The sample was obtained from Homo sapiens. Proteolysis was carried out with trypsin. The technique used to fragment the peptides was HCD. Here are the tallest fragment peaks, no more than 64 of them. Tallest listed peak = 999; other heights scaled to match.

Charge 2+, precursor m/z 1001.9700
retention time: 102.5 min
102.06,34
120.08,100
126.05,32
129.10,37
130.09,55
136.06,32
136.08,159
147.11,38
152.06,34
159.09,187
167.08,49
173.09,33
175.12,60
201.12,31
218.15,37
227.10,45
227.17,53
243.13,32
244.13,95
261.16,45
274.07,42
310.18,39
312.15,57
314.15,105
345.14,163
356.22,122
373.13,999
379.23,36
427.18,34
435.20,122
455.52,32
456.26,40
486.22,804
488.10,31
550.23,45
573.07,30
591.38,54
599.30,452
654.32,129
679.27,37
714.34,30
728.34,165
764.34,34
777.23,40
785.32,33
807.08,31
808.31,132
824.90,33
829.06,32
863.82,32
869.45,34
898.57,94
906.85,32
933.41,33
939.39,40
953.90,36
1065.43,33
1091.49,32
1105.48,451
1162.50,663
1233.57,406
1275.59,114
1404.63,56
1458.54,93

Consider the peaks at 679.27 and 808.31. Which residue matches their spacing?
The step is 129.04; glutamate (E) has residue mass 129.04 and matches it.

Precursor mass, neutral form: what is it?
It is 2001.925 Da, since (m/z − 1.00728) × 2 gives that value.

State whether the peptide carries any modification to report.
Reportable modification: yes; carbamylation on the N-terminus and carbamidomethylation on C15.

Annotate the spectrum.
{"147.11": "y1+", "435.20": "y3+", "550.23": "y4+", "679.27": "y5+", "808.31": "y6+", "1105.48": "y9+", "1162.50": "y10+", "1275.59": "y11+", "1404.63": "y12+", "274.07": "b2+", "373.13": "b3+", "486.22": "b4+", "599.30": "b5+", "728.34": "b6+", "129.10": "y1-H2O+", "130.09": "y1-NH3+", "345.14": "a3+", "201.12": "int. SI", "227.17": "int. LL", "243.13": "int. LE", "356.22": "int. LLE", "102.06": "immonium E"}

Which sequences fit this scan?
1) (+43.01)-DDVLLELGPSIEEDC(+57.02)QK (near certain)

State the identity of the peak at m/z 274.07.
Ion: b2+. m/z: 274.07. Corresponds to the first 2 residues (DD), charge 1+.